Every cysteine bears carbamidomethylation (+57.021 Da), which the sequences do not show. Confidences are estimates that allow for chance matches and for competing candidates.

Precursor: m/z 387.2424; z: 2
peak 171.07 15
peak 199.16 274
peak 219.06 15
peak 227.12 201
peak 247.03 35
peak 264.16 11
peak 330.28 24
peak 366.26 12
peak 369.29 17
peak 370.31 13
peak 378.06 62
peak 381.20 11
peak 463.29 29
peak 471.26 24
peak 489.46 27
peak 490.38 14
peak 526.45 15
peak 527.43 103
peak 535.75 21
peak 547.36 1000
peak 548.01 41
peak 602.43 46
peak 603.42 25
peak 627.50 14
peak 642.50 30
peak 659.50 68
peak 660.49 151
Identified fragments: 547.36 y5+ | 660.49 y6+ | 227.12 b2+ | 627.50 b6+ | 642.50 y6-H2O+ | 199.16 a2+
Top hit: LLGELTK
Chance of being right: 90%
Other contenders: LIEAVTK (10%)
More than one sequence is compatible with the scan.
Mods: none
Calculated mass: 772.4695 Da
Mass error: +1.0 ppm
Explained intensity: 73%
Bonds covered: 3 of 6
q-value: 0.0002
Order not fixed by the main ion series: G3-T6

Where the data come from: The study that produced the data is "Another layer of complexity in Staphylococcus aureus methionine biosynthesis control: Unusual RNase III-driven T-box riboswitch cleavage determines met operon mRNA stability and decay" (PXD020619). Material from Staphylococcus aureus subsp. aureus str. Newman was analysed. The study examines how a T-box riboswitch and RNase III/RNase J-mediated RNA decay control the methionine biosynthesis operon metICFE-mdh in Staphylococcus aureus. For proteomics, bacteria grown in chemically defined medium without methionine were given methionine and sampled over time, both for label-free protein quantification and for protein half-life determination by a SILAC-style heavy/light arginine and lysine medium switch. The enzyme used for digestion was trypsin. The technique used to fragment the peptides was CID. MS2 resolution: low (0.5 m/z tolerance).